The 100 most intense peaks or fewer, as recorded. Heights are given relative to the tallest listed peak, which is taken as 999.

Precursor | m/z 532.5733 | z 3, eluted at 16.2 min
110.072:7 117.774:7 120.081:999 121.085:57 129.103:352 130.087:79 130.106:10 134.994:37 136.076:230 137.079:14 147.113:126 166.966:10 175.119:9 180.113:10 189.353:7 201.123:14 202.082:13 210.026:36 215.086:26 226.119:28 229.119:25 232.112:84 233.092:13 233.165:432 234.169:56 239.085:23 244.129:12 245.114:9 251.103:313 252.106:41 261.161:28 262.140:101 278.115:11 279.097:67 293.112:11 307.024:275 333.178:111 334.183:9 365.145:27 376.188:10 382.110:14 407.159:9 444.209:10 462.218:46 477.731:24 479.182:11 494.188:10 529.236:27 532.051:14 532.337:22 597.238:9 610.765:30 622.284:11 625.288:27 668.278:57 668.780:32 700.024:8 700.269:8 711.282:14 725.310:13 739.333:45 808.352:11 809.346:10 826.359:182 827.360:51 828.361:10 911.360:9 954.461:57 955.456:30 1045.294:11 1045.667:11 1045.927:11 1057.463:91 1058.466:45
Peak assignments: 120.081 -> imm. F; 121.085 -> imm. F+i; 129.103 -> y1-H2O; 130.087 -> y1-NH3; 130.106 -> y1-H2O+i; 136.076 -> imm. Y; 137.079 -> imm. Y+i; 147.113 -> y1; 201.123 -> internal ID-CO; 202.082 -> internal SN; 229.119 -> internal ID; 232.112 -> internal CK; 233.165 -> a2; 234.169 -> a2+i; 244.129 -> y2-H2O; 245.114 -> y2-NH3; 251.103 -> internal DY-CO; 252.106 -> internal DY-CO+i; 261.161 -> b2; 262.140 -> y2; 278.115 -> internal NY; 279.097 -> internal DY; 293.112 -> internal YE; 333.178 -> y3; 334.183 -> y3+i; 365.145 -> internal SNY; 376.188 -> b3; 382.110 -> internal DYC; 407.159 -> internal NYE; 444.209 -> y4-H2O; 462.218 -> y4; 477.731 -> y8²⁺; 479.182 -> internal YEAD; 494.188 -> internal SNYE; 529.236 -> y9²⁺; 610.765 -> y10²⁺; 625.288 -> y5; 668.278 -> y11²⁺; 668.780 -> y11²⁺+i; 725.310 -> b12²⁺; 739.333 -> y6; 808.352 -> y7-H2O; 826.359 -> y7; 827.360 -> y7+i; 828.361 -> y7+2i; 954.461 -> y8; 955.456 -> y8+i; 1057.463 -> y9; 1058.466 -> y9+i
Matches:
  FIDYCKSNYEADK (almost certain)
PTMs: none | Mass error: +0.4 ppm | Share of listed intensity explained: 87% | Bonds covered: 11 of 12 | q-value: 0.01 | Precursor neutral mass: 1594.698 Da | Stretches of unproven order: F1-I2

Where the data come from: The sample was digested using trypsin. Spectra were recorded on Q Exactive HF using HCD fragmentation.